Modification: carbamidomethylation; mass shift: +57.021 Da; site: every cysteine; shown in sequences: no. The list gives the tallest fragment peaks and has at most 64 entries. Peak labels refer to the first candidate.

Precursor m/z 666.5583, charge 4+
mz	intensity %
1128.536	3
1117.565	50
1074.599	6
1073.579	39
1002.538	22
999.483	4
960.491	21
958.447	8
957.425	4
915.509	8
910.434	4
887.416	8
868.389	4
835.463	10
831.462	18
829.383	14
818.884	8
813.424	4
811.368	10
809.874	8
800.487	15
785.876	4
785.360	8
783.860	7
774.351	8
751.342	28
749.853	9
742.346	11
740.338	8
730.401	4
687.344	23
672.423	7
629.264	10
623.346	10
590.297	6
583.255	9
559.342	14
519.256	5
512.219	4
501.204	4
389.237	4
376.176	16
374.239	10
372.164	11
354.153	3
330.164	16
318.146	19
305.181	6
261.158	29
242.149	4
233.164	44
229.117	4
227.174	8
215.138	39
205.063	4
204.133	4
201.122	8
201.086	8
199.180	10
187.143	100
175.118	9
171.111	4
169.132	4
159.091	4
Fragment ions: 583.255 = y_5+ | 751.342 = y_7+ | 376.176 = y_7++ | 868.389 = y_16++ | 372.164 = b_3+ | 501.204 = b_4+ | 629.264 = b_5+ | 742.346 = b_6+ | 829.383 = b_7+ | 999.483 = b_9+ | 818.884 = b_15++ | 201.122 = y_2-NH3+ | 519.256 = y_5-CH4SO+ | 590.297 = y_6-CH4SO+ | 687.344 = y_7-CH4SO+ | 354.153 = b_3-H2O+ | 811.368 = b_7-H2O+ | 910.434 = b_8-H2O+ | 774.351 = b_14-H2O++ | 809.874 = b_15-H2O++
First choice: AYHEQLSVAEITNSAFEPASMM[Oxidation]AK + a sodium ion in place of a proton (+21.982 Da) (site open) [very weak, 25%]; else AYHEQLSVAEITNSAFEPASM[Oxidation]MAK plus a sodium ion in place of a proton (+21.982 Da), site not determined [very weak, 15%]
The fragments leave the site open.

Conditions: Digestion protease: trypsin. MS/MS acquired on Q Exactive.